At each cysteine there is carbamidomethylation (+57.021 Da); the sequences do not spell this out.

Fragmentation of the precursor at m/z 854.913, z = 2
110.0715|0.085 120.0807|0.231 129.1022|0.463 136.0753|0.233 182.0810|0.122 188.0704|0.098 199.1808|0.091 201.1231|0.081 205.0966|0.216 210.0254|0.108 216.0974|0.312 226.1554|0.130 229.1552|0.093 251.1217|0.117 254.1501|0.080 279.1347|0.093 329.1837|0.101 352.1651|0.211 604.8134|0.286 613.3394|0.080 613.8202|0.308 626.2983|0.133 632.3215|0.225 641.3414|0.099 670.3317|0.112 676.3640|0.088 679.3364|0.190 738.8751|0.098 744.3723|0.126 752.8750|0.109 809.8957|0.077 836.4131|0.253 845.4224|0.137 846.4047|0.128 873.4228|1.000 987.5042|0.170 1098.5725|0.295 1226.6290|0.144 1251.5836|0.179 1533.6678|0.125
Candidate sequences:
1. SQLQRMEPKQMFW (prob. 90%)
Mods: none
Molecular formula: C76H117N21O20S2
Intensity explained: 64%
Cleavages seen: 9 of 12
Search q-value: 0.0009
Source protein: Acyl-coenzyme A thioesterase 8 (ACOT8, O14734)
Position in protein: 196-208
Protein's organism: Homo sapiens
Fragment matches: y(1) = 205.0966 | y(2) = 352.1651 | y(6) = 836.4131 | b(2) = 216.0974 | b(3) = 329.1837 | b(5) = 613.3394 | b(6) = 744.3723 | b(7) = 873.4228 | b(9) = 1098.5725 | b(10) = 1226.6290 | b(10)²⁺ = 613.8202 | b(11)²⁺ = 679.3364 | b(12)²⁺ = 752.8750 | b(10)-H2O²⁺ = 604.8134 | b(11)-H2O²⁺ = 670.3317 | a(7) = 845.4224 | parent-NH3²⁺ = 846.4047 | int PK = 226.1554 | int PKQMF = 632.3215 | imm. F = 120.0807

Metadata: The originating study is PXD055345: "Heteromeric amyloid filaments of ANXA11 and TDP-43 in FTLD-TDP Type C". The sample was prepared from Homo sapiens. Recorded for this sample: material: prefrontal cortex, sarkosyl-insoluble filament extract; clinical group: FTLD-TDP type C; extract: sarkosyl-insoluble, chymotrypsin digest; fraction: 2. The protein sample was treated with chymotrypsin for digestion. The peptide ions were fragmented by HCD; the mass spectrometer was Q Exactive Plus.